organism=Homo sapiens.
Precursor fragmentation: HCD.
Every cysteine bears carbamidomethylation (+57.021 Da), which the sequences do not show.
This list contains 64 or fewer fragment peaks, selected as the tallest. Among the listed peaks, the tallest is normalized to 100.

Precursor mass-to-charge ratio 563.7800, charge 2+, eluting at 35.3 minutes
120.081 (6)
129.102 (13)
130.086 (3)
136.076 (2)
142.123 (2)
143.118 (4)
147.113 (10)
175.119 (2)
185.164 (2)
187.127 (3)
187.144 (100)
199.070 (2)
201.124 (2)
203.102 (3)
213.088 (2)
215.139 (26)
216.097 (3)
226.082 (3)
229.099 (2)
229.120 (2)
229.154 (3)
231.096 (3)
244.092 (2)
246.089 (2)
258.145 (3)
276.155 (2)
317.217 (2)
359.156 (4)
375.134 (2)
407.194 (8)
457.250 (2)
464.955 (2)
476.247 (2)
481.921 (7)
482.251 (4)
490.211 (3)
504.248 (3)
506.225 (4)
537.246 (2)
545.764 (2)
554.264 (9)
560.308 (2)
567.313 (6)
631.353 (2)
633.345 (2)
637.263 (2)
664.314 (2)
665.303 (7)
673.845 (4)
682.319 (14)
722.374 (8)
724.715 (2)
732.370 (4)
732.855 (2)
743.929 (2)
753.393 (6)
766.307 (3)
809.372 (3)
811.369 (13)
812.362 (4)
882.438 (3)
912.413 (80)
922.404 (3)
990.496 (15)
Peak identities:
- 147.113: y1+
- 276.155: y2+
- 407.194: y3+
- 554.264: y4+
- 682.319: y5+
- 811.369: y6+
- 912.413: y7+
- 215.139: b2+
- 129.102: y1-H2O+
- 130.086: y1-NH3+
- 258.145: y2-H2O+
- 664.314: y5-H2O+
- 504.248: y8-H2O++
- 187.144: a2+
- 203.102: internal TE-CO
- 213.088: internal TE-H2O
- 231.096: internal TE
- 359.156: internal TEQ
- 506.225: internal TEQF
- 120.081: immonium F
Best match: TLTEQFMEK [0.90]
Modifications: none
Chemical formula: C49H79N11O17S
Backbone bonds with an ion: 7 of 8
Organism: Homo sapiens
Order taken from the database: T1-L2